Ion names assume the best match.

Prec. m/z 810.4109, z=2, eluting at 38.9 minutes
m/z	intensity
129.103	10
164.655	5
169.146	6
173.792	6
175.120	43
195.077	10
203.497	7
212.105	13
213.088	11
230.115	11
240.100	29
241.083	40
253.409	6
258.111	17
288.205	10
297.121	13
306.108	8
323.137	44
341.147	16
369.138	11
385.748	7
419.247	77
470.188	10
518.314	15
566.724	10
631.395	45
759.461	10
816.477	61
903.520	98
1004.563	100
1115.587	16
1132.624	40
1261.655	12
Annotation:
175.12  y1
288.21  y2
419.25  y3
518.31  y4
631.40  y5
759.46  y6
816.48  y7
903.52  y8
1004.56  y9
1132.62  y10
1261.66  y11
1115.59  y10-NH3
213.09  b2-H2O
341.15  b3-H2O
470.19  b4-H2O
212.11  int. TQ-H2O
230.12  int. TQ
240.10  int. QE-H2O
258.11  int. QE
Call: ETQEQTSGQLVMLR (0.75); alternatively EQTEQTSGQLVMLR (0.20)
The order of two neighbouring residues is in doubt.

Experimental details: Organism(s): Homo sapiens. The digest was prepared with trypsin. Acquired with HCD fragmentation.